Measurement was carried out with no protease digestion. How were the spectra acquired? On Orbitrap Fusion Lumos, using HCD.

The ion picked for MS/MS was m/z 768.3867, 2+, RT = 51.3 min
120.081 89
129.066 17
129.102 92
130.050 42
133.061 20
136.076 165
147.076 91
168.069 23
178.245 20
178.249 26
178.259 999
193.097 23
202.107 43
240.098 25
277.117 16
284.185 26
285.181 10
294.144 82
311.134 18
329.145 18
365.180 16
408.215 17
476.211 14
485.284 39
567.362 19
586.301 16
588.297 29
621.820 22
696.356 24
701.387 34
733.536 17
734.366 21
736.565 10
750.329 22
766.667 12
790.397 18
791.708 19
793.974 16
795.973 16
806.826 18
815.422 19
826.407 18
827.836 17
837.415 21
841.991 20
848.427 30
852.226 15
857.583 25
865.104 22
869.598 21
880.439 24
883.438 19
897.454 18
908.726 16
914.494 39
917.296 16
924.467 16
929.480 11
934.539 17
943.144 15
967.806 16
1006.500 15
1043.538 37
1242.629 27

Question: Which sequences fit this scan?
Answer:
* TSAKEAINVEQAFQ: 99%

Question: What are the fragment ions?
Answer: imm(F) 120.081 | y1-H2O 129.066 | y1-NH3 130.050 | y1 147.076 | y2-NH3 277.117 | y2 294.144 | internal-EQA-H2O 311.134 | internal-EQA 329.145 | y3 365.180 | b8²⁺ 408.215 | y4-NH3 476.211 | b11²⁺ 586.301 | b6 588.297 | b12²⁺ 621.820 | b7 701.387 | b8 815.422 | b9 914.494 | b10 1043.538 | b12 1242.629

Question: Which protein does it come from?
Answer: Ras-related protein Rab-7a (RAB7A, P51149), residues 154 to 167.

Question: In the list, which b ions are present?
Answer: b6, b7, b8, b9, b10, b11 and b12.